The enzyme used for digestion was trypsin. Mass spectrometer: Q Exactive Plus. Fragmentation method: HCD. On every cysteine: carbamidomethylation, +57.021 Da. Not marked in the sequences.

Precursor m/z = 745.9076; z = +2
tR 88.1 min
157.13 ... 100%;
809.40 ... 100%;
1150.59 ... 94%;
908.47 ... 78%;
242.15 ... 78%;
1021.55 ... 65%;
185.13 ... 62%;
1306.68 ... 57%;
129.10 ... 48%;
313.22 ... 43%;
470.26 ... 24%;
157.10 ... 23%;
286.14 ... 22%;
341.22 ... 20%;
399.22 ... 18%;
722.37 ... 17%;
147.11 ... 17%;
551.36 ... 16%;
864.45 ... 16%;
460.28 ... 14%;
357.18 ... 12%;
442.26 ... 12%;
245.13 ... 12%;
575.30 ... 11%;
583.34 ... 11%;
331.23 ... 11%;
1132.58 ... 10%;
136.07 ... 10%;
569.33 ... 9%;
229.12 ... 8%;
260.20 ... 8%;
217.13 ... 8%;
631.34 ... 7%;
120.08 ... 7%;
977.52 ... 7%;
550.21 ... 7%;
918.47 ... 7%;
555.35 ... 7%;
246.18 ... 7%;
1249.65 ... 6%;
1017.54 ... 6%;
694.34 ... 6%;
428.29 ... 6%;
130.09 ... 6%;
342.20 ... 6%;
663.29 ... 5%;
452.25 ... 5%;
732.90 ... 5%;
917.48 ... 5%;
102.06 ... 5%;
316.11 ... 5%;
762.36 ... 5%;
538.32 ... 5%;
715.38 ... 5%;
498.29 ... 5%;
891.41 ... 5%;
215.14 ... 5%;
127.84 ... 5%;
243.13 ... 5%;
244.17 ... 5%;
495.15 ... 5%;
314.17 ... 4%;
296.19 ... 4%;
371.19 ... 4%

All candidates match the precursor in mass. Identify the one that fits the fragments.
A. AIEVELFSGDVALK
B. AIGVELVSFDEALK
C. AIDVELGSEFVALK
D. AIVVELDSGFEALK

Option B. Matched ions (b and y): 6 for A, 16 for B, 6 for C and 6 for D.

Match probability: 0.99
Fragment ions:
y1 147.11
y2 260.20
y3 331.23
y4 460.28
y5 575.30
y6 722.37
y7 809.40
y8 908.47
y9 1021.55
y10 1150.59
y12 1306.68
b2 185.13
b3 242.15
b4 341.22
b5 470.26
b6 583.34
y1-H2O 129.10
y1-NH3 130.09
y3-H2O 313.22
y4-H2O 442.26
y10-H2O 1132.58
b5-H2O 452.25
a2 157.13
a6 555.35
int. GV 157.10
int. EL-CO 215.14
int. VE 229.12
int. EL 243.13
int. GVE 286.14
int. EAL 314.17
int. DEA 316.11
int. VEL 342.20
int. IGVE 399.22
imm(E) 102.06
imm(F) 120.08